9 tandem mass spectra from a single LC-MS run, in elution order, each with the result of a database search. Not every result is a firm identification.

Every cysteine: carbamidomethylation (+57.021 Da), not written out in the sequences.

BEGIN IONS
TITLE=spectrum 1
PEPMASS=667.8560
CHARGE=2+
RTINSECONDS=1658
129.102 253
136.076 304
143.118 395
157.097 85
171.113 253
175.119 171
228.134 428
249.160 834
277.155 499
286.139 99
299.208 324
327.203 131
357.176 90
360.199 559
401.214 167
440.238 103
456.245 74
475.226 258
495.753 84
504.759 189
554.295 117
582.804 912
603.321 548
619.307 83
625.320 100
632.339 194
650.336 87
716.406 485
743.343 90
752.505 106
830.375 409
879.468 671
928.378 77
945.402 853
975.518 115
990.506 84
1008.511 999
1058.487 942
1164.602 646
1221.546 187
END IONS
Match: AVGVEYIKDGQR (confidence 99%)
PTMs: none | Cleavages seen: 10 of 11 | Precursor neutral mass: 1333.697 Da
Ions assigned: 175.119 y1+; 360.199 y3+; 475.226 y4+; 603.321 y5+; 716.406 y6+; 879.468 y7+; 440.238 y7++; 1008.511 y8+; 504.759 y8++; 554.295 y9++; 1164.602 y10+; 582.804 y10++; 632.339 y11++; 171.113 b2+; 228.134 b3+; 327.203 b4+; 456.245 b5+; 619.307 b6+; 975.518 b9+; 990.506 y8-H2O+; 495.753 y8-H2O++; 143.118 a2+; 299.208 a4+; 129.102 VG-CO internal; 157.097 VG internal; 249.160 YI-CO internal; 277.155 YI internal; 286.139 GVE internal; 136.076 Y immonium

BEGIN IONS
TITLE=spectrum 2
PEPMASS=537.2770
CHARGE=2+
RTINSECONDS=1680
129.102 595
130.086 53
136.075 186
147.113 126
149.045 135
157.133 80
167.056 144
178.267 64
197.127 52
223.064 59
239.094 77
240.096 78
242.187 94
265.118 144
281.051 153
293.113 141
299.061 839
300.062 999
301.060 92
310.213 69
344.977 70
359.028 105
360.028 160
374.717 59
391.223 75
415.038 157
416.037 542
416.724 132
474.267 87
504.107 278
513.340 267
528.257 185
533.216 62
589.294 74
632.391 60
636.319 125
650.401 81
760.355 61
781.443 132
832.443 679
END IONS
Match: YEMHPLGVK (confidence 99%)
PTMs: none | Cleavages seen: 4 of 8 | Precursor neutral mass: 1072.539 Da
Ions assigned: 147.113 y1+; 513.340 y5+; 650.401 y6+; 781.443 y7+; 391.223 y7++; 293.113 b2+; 129.102 y1-H2O+; 130.086 y1-NH3+; 265.118 a2+; 136.075 Y immonium

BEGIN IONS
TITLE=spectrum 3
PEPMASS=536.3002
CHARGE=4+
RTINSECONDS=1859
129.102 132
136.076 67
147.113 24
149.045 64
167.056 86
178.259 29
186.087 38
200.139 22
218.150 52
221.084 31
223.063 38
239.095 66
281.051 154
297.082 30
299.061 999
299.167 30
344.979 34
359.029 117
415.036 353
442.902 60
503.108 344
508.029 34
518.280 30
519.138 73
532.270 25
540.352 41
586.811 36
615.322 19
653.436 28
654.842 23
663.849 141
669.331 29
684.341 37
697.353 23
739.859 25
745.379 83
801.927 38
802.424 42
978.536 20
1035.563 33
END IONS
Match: IKANIIYPGHGPVIHNAEAK (confidence 99%)
PTMs: none | Cleavages seen: 12 of 19 | Precursor neutral mass: 2141.172 Da
Ions assigned: 147.113 y1+; 218.150 y2+; 532.270 y5+; 669.331 y6+; 978.536 y9+; 1035.563 y10+; 518.280 y10++; 586.811 y11++; 615.322 y12++; 663.849 y13++; 442.902 y13+++; 745.379 y14++; 801.927 y15++; 508.029 y19++++; 540.352 b5+; 653.436 b6+; 129.102 y1-H2O+; 200.139 y2-H2O+; 654.842 y13-H2O++; 136.076 Y immonium; 802.424 y15++ M+1

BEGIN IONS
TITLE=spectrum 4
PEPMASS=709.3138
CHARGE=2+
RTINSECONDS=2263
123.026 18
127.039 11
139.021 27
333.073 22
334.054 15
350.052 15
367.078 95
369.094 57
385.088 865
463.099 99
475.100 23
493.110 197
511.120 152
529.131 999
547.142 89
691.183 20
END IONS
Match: FHTEGGSGYMGFK (confidence 60%); something else (confidence 40%)
Precursor neutral mass: 1416.613 Da
Ions assigned: no assignments

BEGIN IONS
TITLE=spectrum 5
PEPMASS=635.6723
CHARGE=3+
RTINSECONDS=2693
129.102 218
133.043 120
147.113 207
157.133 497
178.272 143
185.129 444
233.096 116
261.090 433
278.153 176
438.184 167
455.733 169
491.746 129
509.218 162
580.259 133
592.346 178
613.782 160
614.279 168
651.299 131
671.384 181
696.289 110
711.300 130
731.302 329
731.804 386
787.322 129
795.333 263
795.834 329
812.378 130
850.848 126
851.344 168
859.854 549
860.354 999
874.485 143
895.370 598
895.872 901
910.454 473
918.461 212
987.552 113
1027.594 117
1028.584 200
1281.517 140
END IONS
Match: KFAREEIIPVAPEYDK (confidence 90%)
PTMs: none | Cleavages seen: 5 of 15 | Precursor neutral mass: 1903.995 Da
Ions assigned: 147.113 y1+; 651.299 y5+; 918.461 y8+; 874.485 b7+; 987.552 b8+; 592.346 b10++; 129.102 y1-H2O+

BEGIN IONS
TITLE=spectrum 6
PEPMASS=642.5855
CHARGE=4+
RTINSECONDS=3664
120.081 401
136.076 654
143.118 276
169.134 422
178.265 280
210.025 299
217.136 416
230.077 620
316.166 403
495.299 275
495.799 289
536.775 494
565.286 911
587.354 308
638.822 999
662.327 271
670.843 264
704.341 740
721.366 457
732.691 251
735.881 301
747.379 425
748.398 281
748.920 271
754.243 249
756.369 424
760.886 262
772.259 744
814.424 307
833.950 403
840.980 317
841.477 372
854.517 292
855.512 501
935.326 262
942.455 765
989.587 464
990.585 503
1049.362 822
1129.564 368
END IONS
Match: AVATLQGEGLSVTGIVCHVGKAEDR (confidence 60%); something else (confidence 40%)
Precursor neutral mass: 2566.313 Da
Ions assigned: 670.843 y12++; 721.366 y13++; 814.424 y15++; 662.327 y12-NH3++; 143.118 a2+

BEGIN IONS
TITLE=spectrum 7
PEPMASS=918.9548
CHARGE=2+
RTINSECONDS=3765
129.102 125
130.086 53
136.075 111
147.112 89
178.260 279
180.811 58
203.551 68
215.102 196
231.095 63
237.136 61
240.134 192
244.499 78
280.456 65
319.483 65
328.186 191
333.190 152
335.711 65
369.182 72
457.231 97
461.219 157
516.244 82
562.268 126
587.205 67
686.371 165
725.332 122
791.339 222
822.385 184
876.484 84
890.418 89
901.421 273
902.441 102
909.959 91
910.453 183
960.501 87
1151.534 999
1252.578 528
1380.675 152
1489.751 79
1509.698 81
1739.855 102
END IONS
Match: DVIEKTPALCEVFCR (confidence 90%)
PTMs: only the fixed ones | Cleavages seen: 5 of 14 | Precursor neutral mass: 1835.895 Da
Ions assigned: 1151.534 y9+; 1252.578 y10+; 1380.675 y11+; 215.102 b2+; 328.186 b3+; 457.231 b4+; 686.371 b6+

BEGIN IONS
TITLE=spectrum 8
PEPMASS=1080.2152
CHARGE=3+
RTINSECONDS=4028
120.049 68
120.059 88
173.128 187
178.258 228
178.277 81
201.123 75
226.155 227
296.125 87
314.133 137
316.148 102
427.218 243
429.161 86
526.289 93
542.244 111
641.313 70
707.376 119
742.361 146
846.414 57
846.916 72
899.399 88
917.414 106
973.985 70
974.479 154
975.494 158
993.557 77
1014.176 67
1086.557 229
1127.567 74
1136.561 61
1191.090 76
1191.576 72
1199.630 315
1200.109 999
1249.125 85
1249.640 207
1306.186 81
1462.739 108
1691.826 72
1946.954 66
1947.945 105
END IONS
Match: SIDPSEIVPEPKPASPGADETQGTKWNIFK (confidence 90%)
PTMs: none | Cleavages seen: 8 of 29 | Precursor neutral mass: 3237.624 Da
Ions assigned: 707.376 y5+; 993.557 y8+; 1691.826 y15+; 846.414 y15++; 1946.954 y18+; 973.985 y18++; 1086.557 y20++; 1249.125 y23++; 201.123 b2+; 316.148 b3+; 742.361 b7+; 1191.090 y22-NH3++; 173.128 a2+; 296.125 PSE-H2O internal; 314.133 PSE internal; 427.218 PSEI internal; 429.161 DPSE internal; 526.289 PSEIV internal; 846.916 y15++ M+1; 974.479 y18++ M+1; 1947.945 y18+ M+1

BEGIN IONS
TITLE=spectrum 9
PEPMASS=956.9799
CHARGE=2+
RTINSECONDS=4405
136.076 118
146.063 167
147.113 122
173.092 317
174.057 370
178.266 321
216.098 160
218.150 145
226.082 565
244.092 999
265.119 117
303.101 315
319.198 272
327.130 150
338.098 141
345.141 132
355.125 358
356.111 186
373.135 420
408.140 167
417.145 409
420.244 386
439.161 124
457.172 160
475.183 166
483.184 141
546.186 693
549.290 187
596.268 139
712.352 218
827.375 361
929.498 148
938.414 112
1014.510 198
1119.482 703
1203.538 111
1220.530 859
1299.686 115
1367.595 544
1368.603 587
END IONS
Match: EDGAQLLASQEKELDLGP (confidence 60%); something else (confidence 40%)
Precursor neutral mass: 1911.945 Da
Ions assigned: 173.092 y2+; 1299.686 y12+; 373.135 b4+; 355.125 b4-H2O+; 483.184 b5-H2O+; 596.268 b6-H2O+; 345.141 a4+

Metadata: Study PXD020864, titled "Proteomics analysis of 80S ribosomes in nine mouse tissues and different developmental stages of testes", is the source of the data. The origin of the sample is Mus musculus. The study profiles the protein composition of 80S monosomes purified from nine adult mouse tissues to look for tissue-specific ribosome heterogeneity. It also profiles testes at 1, 2, 3 and 4 weeks after birth to follow ribosome composition during testis development. The sample: material: kidney; time: adult; extract: 80S ribosome (monosome) proteins. Cleaved with trypsin. The peptide ions were fragmented by HCD; the mass spectrometer was Orbitrap Fusion Lumos.